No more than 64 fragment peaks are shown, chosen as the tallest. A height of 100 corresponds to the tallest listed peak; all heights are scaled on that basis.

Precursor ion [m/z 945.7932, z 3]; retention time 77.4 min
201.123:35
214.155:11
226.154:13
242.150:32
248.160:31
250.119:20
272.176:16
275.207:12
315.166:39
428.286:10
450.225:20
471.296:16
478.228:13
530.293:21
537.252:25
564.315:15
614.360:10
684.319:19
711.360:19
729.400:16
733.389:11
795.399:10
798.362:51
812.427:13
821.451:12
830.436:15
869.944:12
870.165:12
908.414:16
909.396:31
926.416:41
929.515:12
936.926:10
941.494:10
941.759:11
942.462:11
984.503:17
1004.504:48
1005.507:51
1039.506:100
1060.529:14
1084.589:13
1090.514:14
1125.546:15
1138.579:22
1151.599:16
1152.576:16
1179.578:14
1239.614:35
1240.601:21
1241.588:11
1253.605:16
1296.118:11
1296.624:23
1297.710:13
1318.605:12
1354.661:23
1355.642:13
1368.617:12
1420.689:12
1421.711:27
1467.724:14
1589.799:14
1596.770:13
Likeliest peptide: SINYC[+57.0215]ETPKFQLDTVLQNFSSDTK
Estimated probability: 90%
PTMs: carbamidomethylation on C5; Elemental formula: C124H191N31O43S; Monoisotopic mass: 2834.3433 Da; Error: +5.1 ppm; Share of listed intensity explained: 49%; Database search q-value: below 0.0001; Protein: Nebulin (Neb, A0A571BF58); Residues: 393-416; Species: Mus musculus; Neutral mass: 2834.358 Da; Order not fixed by the main ion series: S1-I2, C5-T7, P8-Q11, S21-D22, T23-K24
Peak annotations: y9 at 1039.51, y7 at 798.36, y8 at 926.42, b3 at 315.17, y11 at 1239.61, b2 at 201.12, int QL at 242.15, y2 at 248.16, y8-NH3 at 909.40, y5 at 537.25, y12 at 1354.66, y10 at 1138.58, y4 at 450.23, y6 at 684.32, y17^2 at 984.50, y8-H2O at 908.41, y13 at 1467.72, y20^2 at 1179.58, int PK at 226.15, b4 at 478.23, b11 at 1368.62, int QL-CO at 214.16, int PKFQL at 614.36

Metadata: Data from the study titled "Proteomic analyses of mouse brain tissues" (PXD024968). Biological source: Mus musculus. Protease: trypsin. Fragment spectra were generated by HCD and measured on Q Exactive HF.